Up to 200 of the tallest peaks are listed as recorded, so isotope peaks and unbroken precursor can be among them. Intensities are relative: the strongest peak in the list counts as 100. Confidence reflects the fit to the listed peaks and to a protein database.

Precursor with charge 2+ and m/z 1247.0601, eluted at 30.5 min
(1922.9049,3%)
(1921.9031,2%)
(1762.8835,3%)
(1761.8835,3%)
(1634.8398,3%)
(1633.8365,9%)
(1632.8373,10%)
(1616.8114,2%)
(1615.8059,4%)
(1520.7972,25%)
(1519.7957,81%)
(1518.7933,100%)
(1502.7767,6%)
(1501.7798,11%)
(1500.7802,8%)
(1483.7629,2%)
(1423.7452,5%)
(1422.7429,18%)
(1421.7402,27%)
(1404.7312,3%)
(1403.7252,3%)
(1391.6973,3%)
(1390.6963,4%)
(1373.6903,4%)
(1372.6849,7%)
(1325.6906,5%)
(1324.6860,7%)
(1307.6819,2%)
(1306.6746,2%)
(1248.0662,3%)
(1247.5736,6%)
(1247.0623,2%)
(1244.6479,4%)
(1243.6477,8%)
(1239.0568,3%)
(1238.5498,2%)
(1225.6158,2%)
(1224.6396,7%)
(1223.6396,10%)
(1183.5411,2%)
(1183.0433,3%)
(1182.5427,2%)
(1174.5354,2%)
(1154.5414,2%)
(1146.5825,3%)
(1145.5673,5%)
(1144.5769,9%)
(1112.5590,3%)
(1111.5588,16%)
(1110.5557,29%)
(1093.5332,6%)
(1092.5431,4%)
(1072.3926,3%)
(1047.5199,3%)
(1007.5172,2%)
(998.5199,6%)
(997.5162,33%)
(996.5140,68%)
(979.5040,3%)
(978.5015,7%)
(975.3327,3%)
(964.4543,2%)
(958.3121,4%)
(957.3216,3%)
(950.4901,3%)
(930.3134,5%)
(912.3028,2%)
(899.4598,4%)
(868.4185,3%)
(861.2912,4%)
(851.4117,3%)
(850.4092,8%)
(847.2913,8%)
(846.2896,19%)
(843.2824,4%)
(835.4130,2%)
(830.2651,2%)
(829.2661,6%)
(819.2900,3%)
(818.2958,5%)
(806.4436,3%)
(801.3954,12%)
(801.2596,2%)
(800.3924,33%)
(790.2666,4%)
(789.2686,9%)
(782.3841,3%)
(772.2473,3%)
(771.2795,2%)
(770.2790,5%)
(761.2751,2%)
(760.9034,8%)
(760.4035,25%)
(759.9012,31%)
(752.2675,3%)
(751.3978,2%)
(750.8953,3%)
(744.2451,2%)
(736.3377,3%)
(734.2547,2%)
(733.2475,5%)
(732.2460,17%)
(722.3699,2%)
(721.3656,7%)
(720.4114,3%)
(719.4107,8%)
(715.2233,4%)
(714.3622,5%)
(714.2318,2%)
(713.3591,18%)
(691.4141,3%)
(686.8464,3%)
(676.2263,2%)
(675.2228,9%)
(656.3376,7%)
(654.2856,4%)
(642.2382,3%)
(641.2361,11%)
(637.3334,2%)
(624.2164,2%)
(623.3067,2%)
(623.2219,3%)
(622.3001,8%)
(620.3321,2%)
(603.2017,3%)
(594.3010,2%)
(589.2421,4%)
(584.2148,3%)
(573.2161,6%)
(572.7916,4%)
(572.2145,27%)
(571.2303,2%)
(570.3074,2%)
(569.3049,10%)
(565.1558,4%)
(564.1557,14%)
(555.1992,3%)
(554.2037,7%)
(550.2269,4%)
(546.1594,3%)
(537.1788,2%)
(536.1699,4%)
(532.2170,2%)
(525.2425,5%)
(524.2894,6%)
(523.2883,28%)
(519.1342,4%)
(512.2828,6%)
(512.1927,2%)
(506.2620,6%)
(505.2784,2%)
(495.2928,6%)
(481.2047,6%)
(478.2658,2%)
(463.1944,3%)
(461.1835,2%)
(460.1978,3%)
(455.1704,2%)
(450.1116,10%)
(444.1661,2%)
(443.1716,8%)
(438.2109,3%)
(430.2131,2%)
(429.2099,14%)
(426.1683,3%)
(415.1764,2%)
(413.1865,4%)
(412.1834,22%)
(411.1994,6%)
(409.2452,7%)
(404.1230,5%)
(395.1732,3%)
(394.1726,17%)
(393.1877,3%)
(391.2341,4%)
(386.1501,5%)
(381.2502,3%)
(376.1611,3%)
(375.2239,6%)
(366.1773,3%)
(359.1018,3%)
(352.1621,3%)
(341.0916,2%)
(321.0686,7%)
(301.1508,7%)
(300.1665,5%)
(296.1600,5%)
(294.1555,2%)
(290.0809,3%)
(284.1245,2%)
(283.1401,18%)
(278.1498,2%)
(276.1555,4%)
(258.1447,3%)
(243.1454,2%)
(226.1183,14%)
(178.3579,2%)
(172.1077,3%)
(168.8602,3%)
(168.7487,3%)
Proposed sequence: (+42.01)-SGPQC(+57.02)C(+57.02)ENPPTLNPVSGSGHVEK
Match probability: 99%
Mods: acetylation on the N-terminus, carbamidomethylation on C5 and carbamidomethylation on C6; Calculated mass: 2492.1060 Da; Intensity explained: 73%
Assignments:
m/z 276.1555: y2
m/z 375.2239: y3
m/z 512.2828: y4
m/z 569.3049: y5
m/z 656.3376: y6
m/z 713.3591: y7
m/z 800.3924: y8
m/z 899.4598: y9
m/z 996.5140: y10
m/z 1110.5557: y11
m/z 1223.6396: y12
m/z 1324.6860: y13
m/z 1421.7402: y14
m/z 1518.7933: y15
m/z 759.9012: y15++
m/z 1632.8373: y16
m/z 1761.8835: y17
m/z 1921.9031: y18
m/z 1182.5427: y22++
m/z 284.1245: b3
m/z 412.1834: b4
m/z 572.2145: b5
m/z 732.2460: b6
m/z 861.2912: b7
m/z 975.3327: b8
m/z 1072.3926: b9
m/z 258.1447: y2-H2O
m/z 782.3841: y8-H2O
m/z 978.5015: y10-H2O
m/z 1092.5431: y11-H2O
m/z 1093.5332: y11-NH3
m/z 1306.6746: y13-H2O
m/z 1403.7252: y14-H2O
m/z 1500.7802: y15-H2O
m/z 1501.7798: y15-NH3
m/z 750.8953: y15-H2O++
m/z 1615.8059: y16-NH3
m/z 394.1726: b4-H2O
m/z 554.2037: b5-H2O
m/z 714.2318: b6-H2O
m/z 715.2233: b6-NH3
m/z 843.2824: b7-H2O
m/z 957.3216: b8-H2O
m/z 958.3121: b8-NH3
m/z 1238.5498: p-NH3++
m/z 1247.0623: p++
m/z 226.1183: internal PQ
m/z 278.1498: internal PPT-H2O
m/z 283.1401: internal GPQ
m/z 290.0809: internal C(+57.02)E
m/z 294.1555: internal GHV
m/z 296.1600: internal PPT
m/z 321.0686: internal C(+57.02)C(+57.02)
m/z 366.1773: internal HVE
m/z 386.1501: internal PQC(+57.02)
m/z 404.1230: internal C(+57.02)EN
m/z 409.2452: internal PPTL
m/z 443.1716: internal GPQC(+57.02)
m/z 450.1116: internal C(+57.02)C(+57.02)E
m/z 523.2883: internal PPTLN
m/z 564.1557: internal C(+57.02)C(+57.02)EN
m/z 675.2228: internal PQC(+57.02)C(+57.02)E
m/z 789.2686: internal PQC(+57.02)C(+57.02)EN
m/z 395.1732: b4-H2O 13C
m/z 413.1865: b4 13C
m/z 524.2894: internal PPTLN 13C
m/z 565.1558: internal C(+57.02)C(+57.02)EN 13C
m/z 570.3074: y5 13C
m/z 573.2161: b5 13C
m/z 676.2263: internal PQC(+57.02)C(+57.02)E 13C
m/z 714.3622: y7 13C
m/z 733.2475: b6 13C
m/z 734.2547: b6 13C2
m/z 751.3978: y15-H2O++ 13C
m/z 760.4035: y15++ 13C
m/z 760.9034: y15++ 13C2
m/z 790.2666: internal PQC(+57.02)C(+57.02)EN 13C
m/z 801.3954: y8 13C
m/z 979.5040: y10-H2O 13C
m/z 997.5162: y10 13C
m/z 998.5199: y10 13C2
m/z 1111.5588: y11 13C
m/z 1112.5590: y11 13C2
m/z 1183.0433: y22++ 13C
m/z 1183.5411: y22++ 13C2
m/z 1224.6396: y12 13C
m/z 1239.0568: p-NH3++ 13C
m/z 1247.5736: p++ 13C
m/z 1248.0662: p++ 13C2
m/z 1307.6819: y13-H2O 13C
m/z 1325.6906: y13 13C
m/z 1404.7312: y14-H2O 13C
m/z 1422.7429: y14 13C
m/z 1423.7452: y14 13C2
m/z 1502.7767: y15-NH3 13C
m/z 1519.7957: y15 13C
m/z 1520.7972: y15 13C2
m/z 1616.8114: y16-NH3 13C
m/z 1633.8365: y16 13C
m/z 1634.8398: y16 13C2
m/z 1762.8835: y17 13C
m/z 1922.9049: y18 13C

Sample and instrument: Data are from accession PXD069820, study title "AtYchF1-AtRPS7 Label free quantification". Sample: Arabidopsis thaliana. Label-free proteomics of Arabidopsis seedlings overexpressing AtYchF1 or AtRPS7 in their respective knockdown mutant backgrounds. Lines expressing interaction-deficient mutant forms are included to assess the functional significance of the YchF1–RPS7 interaction, with Columbia wild type as a control. Recorded for this sample: material: whole seedlings; time: 11 days old. Protease for the digest: trypsin. Spectra were acquired by HCD fragmentation; the instrument was Orbitrap Fusion Lumos.